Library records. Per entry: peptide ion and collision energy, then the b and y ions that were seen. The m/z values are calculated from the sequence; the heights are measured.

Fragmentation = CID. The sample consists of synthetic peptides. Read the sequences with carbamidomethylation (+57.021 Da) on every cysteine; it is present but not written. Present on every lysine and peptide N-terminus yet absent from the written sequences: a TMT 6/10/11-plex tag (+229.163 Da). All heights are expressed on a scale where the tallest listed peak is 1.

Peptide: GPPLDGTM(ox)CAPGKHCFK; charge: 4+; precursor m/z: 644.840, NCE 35
287.192 : 0.020 b1+
376.276 : 0.050 y1+
384.244 : 0.030 b2+
410.720 : 0.050 y4++
412.243 : 0.020 y6+++
444.593 : 0.240 y7+++
468.272 : 0.050 y8+++
481.297 : 0.010 b3+
521.616 : 0.050 y9+++
523.344 : 0.070 y2+
570.628 : 0.090 y10+++
589.349 : 0.040 y5++
594.381 : 0.120 b4+
604.310 : 0.060 y11+++
617.860 : 0.180 y6++
631.995 : 0.080 b14+++
661.660 : 0.030 y13+++
666.387 : 1.000 y7++
683.375 : 0.180 y3+
685.339 : 0.060 b15+++
699.355 : 0.010 y14+++
701.905 : 0.190 y8++
709.408 : 0.140 b5+
731.706 : 0.020 y15+++
734.362 : 0.020 b16+++
764.056 : 0.030 y16+++
766.430 : 0.070 b6+
781.920 : 0.290 y9++
820.434 : 0.040 y4+
855.438 : 0.060 y10++
867.477 : 0.080 b7+
878.960 : 0.030 b13++
905.962 : 0.010 y11++
947.489 : 0.010 b14++
1014.513 : 0.030 b8+
1245.581 : 0.020 b10+

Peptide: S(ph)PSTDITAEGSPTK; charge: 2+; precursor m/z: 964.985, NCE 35
376.276 : 0.140 y1+
397.169 : 0.530 b1+
459.758 : 0.020 y7++
477.323 : 0.040 y2+
566.824 : 0.020 y9++
574.376 : 0.560 y3+
581.253 : 0.010 b3+
661.408 : 0.140 y4+
682.301 : 0.020 b4+
718.430 : 0.680 y5+
766.904 : 0.040 y13++
797.328 : 0.500 b5+
847.472 : 0.240 y6+
910.412 : 0.220 b6+
918.509 : 0.320 y7+
1011.460 : 0.020 b7+
1019.557 : 0.410 y8+
1082.497 : 0.040 b8+
1132.641 : 0.880 y9+
1211.539 : 0.270 b9+
1247.668 : 0.200 y10+
1268.561 : 0.060 b10+
1348.716 : 0.150 y11+
1355.593 : 0.040 b11+
1435.748 : 0.020 y12+
1452.646 : 0.010 b12+
1532.801 : 1.000 y13+
1553.693 : 0.040 b13+

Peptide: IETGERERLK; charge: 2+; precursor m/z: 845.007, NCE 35
343.254 : 0.375 b1+
376.276 : 1.000 y1+
489.360 : 0.375 y2+
530.327 : 0.062 y6++
558.838 : 0.125 y7++
600.830 : 0.562 b8++
630.366 : 0.125 b4+
657.372 : 0.688 b9++
673.883 : 0.188 y9++
759.409 : 0.312 b5+
774.503 : 0.062 y4+
1059.647 : 0.125 y6+
1200.653 : 0.250 b8+
1313.737 : 0.625 b9+
1346.759 : 0.375 y9+

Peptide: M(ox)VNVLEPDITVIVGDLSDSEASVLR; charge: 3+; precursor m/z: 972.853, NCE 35
288.203 : 0.150 y2+
377.206 : 0.030 b1+
387.271 : 0.090 y3+
438.725 : 0.040 y8++
474.303 : 0.290 y4+
476.274 : 0.030 b2+
538.783 : 0.020 y10++
545.341 : 0.100 y5+
590.317 : 0.070 b3+
596.296 : 0.010 y11++
674.383 : 0.130 y6+
689.385 : 0.140 b4+
730.883 : 0.030 y14++
761.415 : 0.110 y7+
802.469 : 0.280 b5+
876.442 : 0.490 y8+
887.483 : 0.070 y17++
931.512 : 1.000 b6+
944.997 : 0.440 y18++
963.474 : 0.740 y9+
993.523 : 0.050 y19++
1028.565 : 0.030 b7+
1058.044 : 0.090 y20++
1076.558 : 0.130 y10+
1164.121 : 0.030 y22++
1191.585 : 0.180 y11+
1221.142 : 0.020 y23++
1248.607 : 0.430 y12+
1256.676 : 0.160 b9+
1270.676 : 0.030 y24++
1347.675 : 0.050 y13+
1357.724 : 0.060 b10+
1456.792 : 0.180 b11+
1460.759 : 0.050 y14+
1569.876 : 0.110 b12+
1668.944 : 0.100 b13+
1725.966 : 0.010 b14+

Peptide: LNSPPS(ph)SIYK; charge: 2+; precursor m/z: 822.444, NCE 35
343.254 : 0.060 b1+
376.276 : 0.080 y1+
457.297 : 0.090 b2+
502.257 : 0.020 y6++
539.339 : 0.100 y2+
544.329 : 0.210 b3+
550.783 : 0.010 y7++
594.299 : 1.000 y8++
641.382 : 0.030 b4+
651.321 : 0.010 y9++
652.423 : 0.030 y3+
738.435 : 0.020 b5+
739.455 : 0.160 y4+
905.433 : 0.040 b6+
906.453 : 0.030 y5+
1003.506 : 0.090 y6+
1100.559 : 0.120 y7+
1105.549 : 0.020 b8+
1187.591 : 0.030 y8+
1268.613 : 0.040 b9+
1301.634 : 0.030 y9+

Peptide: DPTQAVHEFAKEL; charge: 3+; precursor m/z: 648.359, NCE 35
345.197 : 0.226 b1+
489.764 : 0.387 b7++
543.298 : 0.081 b3+
551.808 : 0.242 y7++
554.285 : 1.000 b8++
601.343 : 0.065 y8++
618.402 : 0.306 y3+
627.819 : 0.274 b9++
636.861 : 0.048 y9++
663.338 : 0.194 b10++
671.356 : 0.129 b4+
689.440 : 0.387 y4+
742.393 : 0.452 b5+
799.941 : 0.242 y12++
836.508 : 0.758 y5+
841.462 : 0.903 b6+
841.967 : 0.516 b11++
965.551 : 0.435 y6+
978.521 : 0.016 b7+
1102.609 : 0.161 y7+

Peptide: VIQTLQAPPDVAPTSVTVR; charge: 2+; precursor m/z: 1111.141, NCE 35
329.239 : 0.030 b1+
442.323 : 0.050 b2+
570.381 : 0.080 b3+
671.429 : 0.100 b4+
759.436 : 0.100 y7+
784.513 : 0.140 b5+
830.473 : 0.080 y8+
912.572 : 0.420 b6+
929.541 : 0.300 y9+
947.026 : 0.010 y18++
983.609 : 0.840 b7+
1044.568 : 0.070 y10+
1080.661 : 0.040 b8+
1141.621 : 0.040 y11+
1238.674 : 1.000 y12+
1292.741 : 0.150 b10+
1309.711 : 0.230 y13+
1391.810 : 0.030 b11+
1437.770 : 0.090 y14+
1462.847 : 0.070 b12+
1550.854 : 0.060 y15+
1651.901 : 0.050 y16+
1779.960 : 0.040 y17+
1847.048 : 0.020 b16+
1893.044 : 0.050 y18+

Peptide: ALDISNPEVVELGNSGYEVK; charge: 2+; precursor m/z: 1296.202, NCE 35
376.276 : 0.110 y1+
414.291 : 0.080 b2+
475.344 : 0.130 y2+
529.318 : 1.000 b3+
604.387 : 0.120 y3+
642.402 : 0.470 b4+
712.385 : 0.030 y11++
729.434 : 0.260 b5+
767.450 : 0.060 y4+
824.472 : 0.150 y5+
826.441 : 0.180 y13++
843.477 : 0.940 b6+
911.504 : 0.180 y6+
931.989 : 0.030 y15++
940.530 : 0.060 b7+
1025.547 : 0.160 y7+
1032.047 : 0.020 y17++
1069.573 : 0.330 b8+
1082.568 : 0.580 y8+
1089.560 : 0.010 y18++
1146.102 : 0.030 y19++
1168.641 : 0.510 b9+
1195.652 : 0.440 y9+
1267.710 : 0.470 b10+
1324.695 : 0.510 y10+
1396.752 : 0.360 b11+
1423.763 : 0.500 y11+
1509.836 : 0.300 b12+
1522.831 : 0.210 y12+
1566.858 : 0.090 b13+
1651.874 : 0.060 y13+
1680.901 : 0.080 b14+
1748.927 : 0.900 y14+
1767.933 : 0.060 b15+
1824.954 : 0.020 b16+
1862.970 : 0.180 y15+
1950.002 : 0.190 y16+
1988.017 : 0.050 b17+

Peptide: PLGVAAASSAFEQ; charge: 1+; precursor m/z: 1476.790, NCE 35
440.307 : 0.070 b2+
497.328 : 0.220 b3+
596.397 : 0.360 b4+
667.434 : 0.470 b5+
668.289 : 0.030 y6+
738.471 : 0.570 b6+
739.326 : 0.050 y7+
809.508 : 0.530 b7+
810.363 : 0.050 y8+
896.540 : 0.370 b8+
983.572 : 0.160 b9+
1037.490 : 0.050 y11+
1054.609 : 0.240 b10+
1201.678 : 0.520 b11+
1330.720 : 1.000 b12+

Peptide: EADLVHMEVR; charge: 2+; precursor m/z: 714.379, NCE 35
274.187 : 0.320 y2+
359.213 : 0.170 b1+
403.230 : 0.020 y3+
430.250 : 0.080 b2+
447.748 : 0.290 b6++
499.758 : 0.020 y8++
513.268 : 0.140 b7++
534.270 : 0.060 y4+
535.277 : 0.030 y9++
545.277 : 1.000 b3+
577.789 : 0.380 b8++
627.323 : 0.150 b9++
658.361 : 0.300 b4+
671.329 : 0.210 y5+
757.429 : 0.540 b5+
770.398 : 0.160 y6+
883.482 : 0.880 y7+
894.488 : 0.180 b6+
998.509 : 0.110 y8+
1025.529 : 0.090 b7+
1069.546 : 0.210 y9+
1154.571 : 0.360 b8+
1253.640 : 0.120 b9+

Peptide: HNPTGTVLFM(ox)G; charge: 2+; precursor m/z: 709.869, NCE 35
223.075 : 0.080 y2+
367.229 : 0.060 b1+
370.143 : 0.250 y3+
419.224 : 0.040 b6++
468.759 : 0.180 b7++
481.272 : 0.120 b2+
483.227 : 0.160 y4+
525.301 : 0.430 b8++
578.325 : 0.070 b3+
582.296 : 0.070 y5+
598.835 : 0.580 b9++
672.353 : 1.000 b10++
679.372 : 0.240 b4+
683.343 : 0.190 y6+
736.394 : 0.040 b5+
740.365 : 0.050 y7+
837.442 : 0.090 b6+
841.412 : 0.030 y8+
936.510 : 0.520 b7+
938.465 : 0.110 y9+
1049.594 : 0.640 b8+
1052.508 : 0.060 y10+
1196.662 : 0.270 b9+